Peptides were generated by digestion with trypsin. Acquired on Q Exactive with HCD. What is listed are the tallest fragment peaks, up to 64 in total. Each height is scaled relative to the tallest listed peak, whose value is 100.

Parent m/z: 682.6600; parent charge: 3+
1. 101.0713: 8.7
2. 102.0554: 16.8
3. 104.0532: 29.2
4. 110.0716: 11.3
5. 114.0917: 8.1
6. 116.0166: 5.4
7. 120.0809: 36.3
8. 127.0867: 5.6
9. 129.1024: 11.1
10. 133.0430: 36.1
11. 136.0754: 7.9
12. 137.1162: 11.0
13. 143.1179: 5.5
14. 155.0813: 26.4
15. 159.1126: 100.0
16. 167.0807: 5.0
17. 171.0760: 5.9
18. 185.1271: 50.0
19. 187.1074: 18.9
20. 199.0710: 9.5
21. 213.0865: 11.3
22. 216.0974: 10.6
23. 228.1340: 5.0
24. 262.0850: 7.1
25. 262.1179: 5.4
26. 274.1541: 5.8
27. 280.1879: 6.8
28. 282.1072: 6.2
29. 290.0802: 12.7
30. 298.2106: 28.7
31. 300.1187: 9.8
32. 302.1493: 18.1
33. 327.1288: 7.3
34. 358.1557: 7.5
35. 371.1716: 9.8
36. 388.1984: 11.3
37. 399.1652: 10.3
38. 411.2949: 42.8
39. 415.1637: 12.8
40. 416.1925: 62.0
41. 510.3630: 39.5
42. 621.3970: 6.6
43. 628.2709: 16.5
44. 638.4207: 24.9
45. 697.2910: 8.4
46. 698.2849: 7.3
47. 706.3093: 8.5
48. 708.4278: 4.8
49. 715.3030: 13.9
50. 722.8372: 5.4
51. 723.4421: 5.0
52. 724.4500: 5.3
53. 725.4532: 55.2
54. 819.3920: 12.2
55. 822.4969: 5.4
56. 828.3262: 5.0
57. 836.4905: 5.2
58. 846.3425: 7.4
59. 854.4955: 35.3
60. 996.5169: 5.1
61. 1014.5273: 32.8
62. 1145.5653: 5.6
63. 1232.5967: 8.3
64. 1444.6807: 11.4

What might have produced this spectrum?
SVPGFNPDSMC(+57.02)ESQVIIR(+10.01) (high, 99%)

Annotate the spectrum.
101.0713 Q immonium
102.0554 E immonium
104.0532 M immonium
120.0809 F immonium
127.0867 internal PG-CO
133.0430 C(cam) immonium
155.0813 internal PG
159.1126 a2
185.1271 y1
187.1074 b2
213.0865 internal PD
216.0974 internal SQ
228.1340 internal QV
262.0850 internal C(+57.02)E-CO
262.1179 internal FN
282.1072 internal PDS-H2O
290.0802 internal C(+57.02)E
298.2106 y2
300.1187 internal PDS
302.1493 internal PGF
327.1288 internal NPD
411.2949 y3
416.1925 internal PGFN
510.3630 y4
621.3970 y5-NH3
628.2709 internal PGFNPD
638.4207 y5
708.4278 y6-NH3
722.8372 y12++
725.4532 y6
836.4905 y7-H2O
854.4955 y7
996.5169 y8-H2O
1014.5273 y8
1145.5653 y9
1232.5967 y10
1444.6807 y12

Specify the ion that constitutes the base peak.
What appears at m/z 159.1126 is a2, namely the first 2 residues (SV), charge 1+, minus CO.

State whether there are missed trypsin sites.
No site was missed.

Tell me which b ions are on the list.
b2.